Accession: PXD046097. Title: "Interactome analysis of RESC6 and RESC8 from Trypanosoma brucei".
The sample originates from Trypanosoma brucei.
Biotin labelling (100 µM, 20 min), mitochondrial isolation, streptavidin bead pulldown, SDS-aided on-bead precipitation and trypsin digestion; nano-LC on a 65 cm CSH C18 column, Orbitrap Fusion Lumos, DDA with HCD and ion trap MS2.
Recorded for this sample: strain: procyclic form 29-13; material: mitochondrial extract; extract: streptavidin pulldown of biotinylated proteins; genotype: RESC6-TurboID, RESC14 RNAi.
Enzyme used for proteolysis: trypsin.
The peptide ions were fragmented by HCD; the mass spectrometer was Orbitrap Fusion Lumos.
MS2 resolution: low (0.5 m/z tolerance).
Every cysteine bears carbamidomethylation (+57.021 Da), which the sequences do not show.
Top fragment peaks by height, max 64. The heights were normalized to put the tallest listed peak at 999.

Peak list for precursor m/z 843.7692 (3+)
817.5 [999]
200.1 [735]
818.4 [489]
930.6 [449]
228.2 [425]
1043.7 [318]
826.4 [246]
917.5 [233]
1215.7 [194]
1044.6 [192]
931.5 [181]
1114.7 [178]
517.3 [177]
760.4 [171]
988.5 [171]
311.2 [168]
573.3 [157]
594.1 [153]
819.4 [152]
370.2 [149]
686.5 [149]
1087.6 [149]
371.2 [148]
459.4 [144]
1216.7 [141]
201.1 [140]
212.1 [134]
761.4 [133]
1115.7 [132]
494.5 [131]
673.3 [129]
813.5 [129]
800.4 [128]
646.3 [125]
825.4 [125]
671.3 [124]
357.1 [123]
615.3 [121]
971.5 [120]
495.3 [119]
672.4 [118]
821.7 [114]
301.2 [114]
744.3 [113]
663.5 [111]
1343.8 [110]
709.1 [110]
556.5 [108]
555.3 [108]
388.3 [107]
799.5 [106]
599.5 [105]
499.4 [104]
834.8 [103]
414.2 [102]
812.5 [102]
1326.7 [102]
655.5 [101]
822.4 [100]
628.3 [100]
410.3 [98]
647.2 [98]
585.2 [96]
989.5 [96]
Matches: {"NIEDTMNVAVVQTALLGNEEQIK": "99%"}
Calculated monoisotopic mass: 2528.2792 Da | Intensity explained: 55% | Cleavages seen: 16 of 22 | Precursor neutral mass: 2528.286 Da
Peak identities:
817.5 [999] (y7)
200.1 [735] (a2)
818.4 [489] (?)
930.6 [449] (y8)
228.2 [425] (b2)
1043.7 [318] (y9)
826.4 [246] (?)
917.5 [233] (b8)
1215.7 [194] (y11)
1044.6 [192] (y9 M+1)
931.5 [181] (y8 M+1)
1114.7 [178] (y10)
517.3 [177] (y4)
760.4 [171] (y6)
988.5 [171] (b9)
311.2 [168] (?)
573.3 [157] (b5)
594.1 [153] (b11^2)
819.4 [152] (?)
370.2 [149] (?)
686.5 [149] (?)
1087.6 [149] (b10)
371.2 [148] (?)
459.4 [144] (?)
1216.7 [141] (y11 M+1)
201.1 [140] (?)
212.1 [134] (?)
761.4 [133] (?)
1115.7 [132] (y10 M+1)
494.5 [131] (?)
673.3 [129] (?)
813.5 [129] (?)
800.4 [128] (?)
646.3 [125] (y5)
825.4 [125] (?)
671.3 [124] (?)
357.1 [123] (b3)
615.3 [121] (?)
971.5 [120] (?)
495.3 [119] (?)
672.4 [118] (?)
821.7 [114] (?)
301.2 [114] (?)
744.3 [113] (b14^2)
663.5 [111] (?)
1343.8 [110] (y12)
709.1 [110] (?)
556.5 [108] (?)
555.3 [108] (b5-H2O)
388.3 [107] (y3)
799.5 [106] (?)
599.5 [105] (y11-H2O^2)
499.4 [104] (?)
834.8 [103] (?)
414.2 [102] (?)
812.5 [102] (?)
1326.7 [102] (y12-NH3)
655.5 [101] (?)
822.4 [100] (?)
628.3 [100] (?)
410.3 [98] (?)
647.2 [98] (?)
585.2 [96] (?)
989.5 [96] (b9 M+1)